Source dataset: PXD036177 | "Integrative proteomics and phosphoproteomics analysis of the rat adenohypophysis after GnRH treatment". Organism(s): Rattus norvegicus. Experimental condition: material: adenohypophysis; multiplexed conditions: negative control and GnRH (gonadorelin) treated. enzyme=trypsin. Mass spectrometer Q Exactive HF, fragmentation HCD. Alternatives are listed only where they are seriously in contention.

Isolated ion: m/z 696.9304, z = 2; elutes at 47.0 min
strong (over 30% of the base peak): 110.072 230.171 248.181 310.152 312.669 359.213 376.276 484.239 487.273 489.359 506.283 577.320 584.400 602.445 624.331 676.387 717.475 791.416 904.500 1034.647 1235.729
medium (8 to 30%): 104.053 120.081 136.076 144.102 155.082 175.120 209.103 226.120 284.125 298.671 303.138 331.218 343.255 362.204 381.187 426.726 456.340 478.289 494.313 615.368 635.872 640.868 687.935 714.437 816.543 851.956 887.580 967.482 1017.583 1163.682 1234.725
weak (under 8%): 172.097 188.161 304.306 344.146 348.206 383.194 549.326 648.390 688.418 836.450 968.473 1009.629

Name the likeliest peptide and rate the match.
[+229.1629]-EFAVDIIK[+229.1629]
Probability correct: 0.99
Also possible: none in contention

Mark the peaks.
{"y1": 376.276, "y2": 489.359, "y3": 602.445, "y4": 717.475, "y5": 816.543, "y6": 887.580, "y7": 1034.647, "b1": 359.213, "b2": 506.283, "b3": 577.320, "b4": 676.387, "b5": 791.416, "b6": 904.500, "b7": 1017.583, "a1": 331.218, "a2": 478.289, "a3": 549.326, "a4": 648.390, "parent-NH3(2+)": 688.418, "immonium F": 120.081, "cleaved tag": 230.171}

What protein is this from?
inorganic diphosphatase (Ppa1, Q499R7), residues 256 to 263.

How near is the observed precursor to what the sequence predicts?
The error is +2.3 ppm, given a calculated m/z of 696.9288.